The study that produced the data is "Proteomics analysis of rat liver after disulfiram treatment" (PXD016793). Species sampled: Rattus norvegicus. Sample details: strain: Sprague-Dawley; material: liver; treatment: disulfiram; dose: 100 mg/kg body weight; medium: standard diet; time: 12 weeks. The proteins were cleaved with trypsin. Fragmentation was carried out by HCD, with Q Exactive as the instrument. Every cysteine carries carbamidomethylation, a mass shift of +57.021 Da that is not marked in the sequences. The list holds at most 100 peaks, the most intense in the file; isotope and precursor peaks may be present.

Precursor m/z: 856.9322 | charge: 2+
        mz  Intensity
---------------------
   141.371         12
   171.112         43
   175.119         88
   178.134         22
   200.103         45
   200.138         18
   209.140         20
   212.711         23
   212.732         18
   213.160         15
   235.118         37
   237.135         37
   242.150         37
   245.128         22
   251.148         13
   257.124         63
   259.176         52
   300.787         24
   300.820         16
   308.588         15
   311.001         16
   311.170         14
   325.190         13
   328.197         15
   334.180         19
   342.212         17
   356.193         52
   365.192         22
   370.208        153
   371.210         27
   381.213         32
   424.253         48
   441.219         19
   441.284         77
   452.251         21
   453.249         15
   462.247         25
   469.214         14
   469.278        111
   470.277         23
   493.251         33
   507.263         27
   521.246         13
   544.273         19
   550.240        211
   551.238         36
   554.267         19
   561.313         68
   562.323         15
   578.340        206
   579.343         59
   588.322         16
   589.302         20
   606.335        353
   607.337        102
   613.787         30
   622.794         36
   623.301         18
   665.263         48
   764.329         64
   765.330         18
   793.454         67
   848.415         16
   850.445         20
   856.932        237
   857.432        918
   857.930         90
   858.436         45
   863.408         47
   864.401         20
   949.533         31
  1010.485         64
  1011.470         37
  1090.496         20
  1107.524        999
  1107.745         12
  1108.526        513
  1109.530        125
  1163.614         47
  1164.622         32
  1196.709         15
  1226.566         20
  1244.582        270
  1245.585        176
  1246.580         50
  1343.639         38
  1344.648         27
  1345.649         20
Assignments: 171.112 -> b2, 175.119 -> y1, 200.103 -> int. AQ, 209.140 -> int. VH-CO, 235.118 -> int. HP, 237.135 -> int. VH, 242.150 -> b3, 245.128 -> int. PF, 257.124 -> int. GAQ, 342.212 -> a4, 356.193 -> int. GAQV, 365.192 -> int. QVH, 370.208 -> b4, 371.210 -> b4 isotope, 441.284 -> a5, 452.251 -> b5-NH3, 462.247 -> int. QVHP, 469.278 -> b5, 470.277 -> b5 isotope, 550.240 -> y4, 551.238 -> y4 isotope, 554.267 -> y9++, 578.340 -> a6, 579.343 -> a6 isotope, 588.322 -> b6-H2O, 589.302 -> b6-NH3, 606.335 -> b6, 607.337 -> b6 isotope, 613.787 -> y10-H2O++, 622.794 -> y10++, 623.301 -> y10++ isotope, 665.263 -> y5, 764.329 -> y6, 765.330 -> y6 isotope, 848.415 -> precursor-NH3++, 850.445 -> b8, 856.932 -> precursor++, 863.408 -> y7, 949.533 -> b9, 1010.485 -> y8, 1090.496 -> y9-NH3, 1107.524 -> y9, 1108.526 -> y9 isotope, 1109.530 -> y9 2nd isotope, 1163.614 -> b11, 1164.622 -> b11 isotope, 1226.566 -> y10-H2O, 1244.582 -> y10, 1245.585 -> y10 isotope, 1246.580 -> y10 2nd isotope, 1343.639 -> y11, 1344.648 -> y11 isotope, 1345.649 -> y11 2nd isotope
Peptide: LGAQVHPFVVDCSQR (99%)
Chemical formula: C74H117N23O22S | Precursor error: +2.0 ppm | Share of listed intensity explained: 73% | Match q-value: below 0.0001 | Residues the ladder does not order: L1-G2, C12-Q14